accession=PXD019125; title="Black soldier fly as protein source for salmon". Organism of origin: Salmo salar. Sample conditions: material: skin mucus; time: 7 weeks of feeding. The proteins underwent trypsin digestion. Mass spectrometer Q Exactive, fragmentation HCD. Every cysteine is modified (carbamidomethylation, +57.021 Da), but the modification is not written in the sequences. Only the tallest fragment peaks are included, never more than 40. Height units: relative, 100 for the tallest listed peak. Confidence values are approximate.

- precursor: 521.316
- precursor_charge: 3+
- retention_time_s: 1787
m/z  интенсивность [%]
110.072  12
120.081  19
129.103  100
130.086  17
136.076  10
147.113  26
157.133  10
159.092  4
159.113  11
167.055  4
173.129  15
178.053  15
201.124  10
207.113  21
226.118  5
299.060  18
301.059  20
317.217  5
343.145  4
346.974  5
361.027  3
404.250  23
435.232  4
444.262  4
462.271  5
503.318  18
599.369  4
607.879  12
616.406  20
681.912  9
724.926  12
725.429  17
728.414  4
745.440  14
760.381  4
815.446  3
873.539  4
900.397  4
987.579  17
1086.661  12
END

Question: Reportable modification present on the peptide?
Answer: No, none to report.

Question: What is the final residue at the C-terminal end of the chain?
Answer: Residue: lysine (K).

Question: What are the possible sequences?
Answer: ISFKVNKEIVSGLK
P(correct): 99%

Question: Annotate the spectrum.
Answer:
F immonium	120.081
y1-H2O	129.103
y1-NH3	130.086
y1	147.113
y3²⁺	159.113
a2	173.129
b2	201.124
y3	317.217
y4	404.250
internal SFKV	462.271
y5	503.318
y6-NH3	599.369
y11²⁺	607.879
y6	616.406
y13²⁺	724.926
y13²⁺ isotope	725.429
y7-NH3	728.414
y7	745.440
y8	873.539
y9	987.579
y10	1086.661